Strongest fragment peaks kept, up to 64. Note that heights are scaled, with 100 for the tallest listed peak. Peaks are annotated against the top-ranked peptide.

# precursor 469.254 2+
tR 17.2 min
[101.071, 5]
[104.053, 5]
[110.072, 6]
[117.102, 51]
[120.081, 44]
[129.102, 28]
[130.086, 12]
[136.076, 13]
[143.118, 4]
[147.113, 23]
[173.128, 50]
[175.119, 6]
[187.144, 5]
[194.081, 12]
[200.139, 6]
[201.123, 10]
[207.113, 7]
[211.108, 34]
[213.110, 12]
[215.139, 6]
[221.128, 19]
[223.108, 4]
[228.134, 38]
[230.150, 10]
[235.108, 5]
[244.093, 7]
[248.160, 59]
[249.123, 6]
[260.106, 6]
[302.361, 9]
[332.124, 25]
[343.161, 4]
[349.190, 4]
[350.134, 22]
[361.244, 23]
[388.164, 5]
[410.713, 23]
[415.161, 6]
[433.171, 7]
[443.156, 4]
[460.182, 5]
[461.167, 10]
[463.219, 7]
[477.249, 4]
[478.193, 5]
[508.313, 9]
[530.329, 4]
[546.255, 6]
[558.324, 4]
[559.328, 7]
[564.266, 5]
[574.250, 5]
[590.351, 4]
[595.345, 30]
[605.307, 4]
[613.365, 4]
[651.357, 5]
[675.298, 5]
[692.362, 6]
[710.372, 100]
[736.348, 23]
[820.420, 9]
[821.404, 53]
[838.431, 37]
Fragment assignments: 101.07 (imm. Q); 120.08 (imm. F); 129.10 (y1-H2O); 130.09 (y1-NH3); 147.11 (y1); 187.14 (internal IT-CO); 200.14 (a2); 207.11 (internal SF-CO); 211.11 (b2-NH3); 215.14 (internal IT); 228.13 (b2); 230.15 (y2-H2O); 235.11 (internal SF); 244.09 (internal QD); 248.16 (y2); 332.12 (internal DSF-H2O); 343.16 (b3); 350.13 (internal DSF); 361.24 (y3); 410.71 (y7-H2O++); 463.22 (internal DSFI); 478.19 (internal QDSF); 508.31 (y4); 595.35 (y5); 692.36 (y6-H2O); 710.37 (y6); 820.42 (y7-H2O); 821.40 (y7-NH3); 838.43 (y7)
Rank 1: VQDSFITK
Confidence in the match: 0.99
Modified residues: none
Bonds covered: 7 of 7
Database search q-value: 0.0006
Order not fixed by the main ion series: none

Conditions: Biological source: Legionella pneumophila. Enzymatic digestion was performed using trypsin. Recorded with HCD fragmentation (instrument: Q Exactive).